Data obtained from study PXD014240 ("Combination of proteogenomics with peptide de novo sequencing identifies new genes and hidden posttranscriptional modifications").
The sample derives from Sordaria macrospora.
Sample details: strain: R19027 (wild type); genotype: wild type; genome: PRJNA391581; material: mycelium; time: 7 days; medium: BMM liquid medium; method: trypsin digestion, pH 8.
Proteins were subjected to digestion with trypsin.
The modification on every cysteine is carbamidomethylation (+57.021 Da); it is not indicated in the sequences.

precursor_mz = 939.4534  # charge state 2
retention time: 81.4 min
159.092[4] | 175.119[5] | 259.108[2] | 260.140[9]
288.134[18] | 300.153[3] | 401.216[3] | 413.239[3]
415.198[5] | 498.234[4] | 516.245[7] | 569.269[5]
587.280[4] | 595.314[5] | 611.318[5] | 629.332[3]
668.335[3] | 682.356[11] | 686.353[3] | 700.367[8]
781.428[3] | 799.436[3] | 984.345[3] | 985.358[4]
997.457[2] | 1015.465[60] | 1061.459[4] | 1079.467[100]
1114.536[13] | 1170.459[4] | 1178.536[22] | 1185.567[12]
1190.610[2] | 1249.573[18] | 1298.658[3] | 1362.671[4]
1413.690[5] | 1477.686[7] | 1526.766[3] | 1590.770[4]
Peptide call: TWLDLAVPSSLEEM(+15.99)DR [probable]
Modified residues: oxidation on M14; Molecular formula: C81H128N20O29S; Theoretical neutral mass: 1876.8877 Da; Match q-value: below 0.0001; Source protein: ZW10 C-terminal helical domain-containing protein (SMACR_03975, A0A8S9A4C1); Protein's organism: Sordaria macrospora
Labelled peaks: 159.092 immonium W, 175.119 y1+, 260.140 a2+, 288.134 b2+, 300.153 DLA internal, 401.216 b3+, 413.239 LDLA internal, 415.198 WLD internal, 498.234 b4-H2O+, 516.245 b4+, 611.318 b5-H2O+, 629.332 b5+, 682.356 b6-H2O+, 700.367 b6+, 781.428 b7-H2O+, 799.436 b7+, 1015.465 y9-CH4SO+, 1061.459 y9-H2O+, 1079.467 y9+, 1114.536 y10-CH4SO+, 1178.536 y10+, 1249.573 y11+, 1298.658 y12-CH4SO+, 1413.690 y13-CH4SO+, 1477.686 y13+, 1526.766 y14-CH4SO+, 1590.770 y14+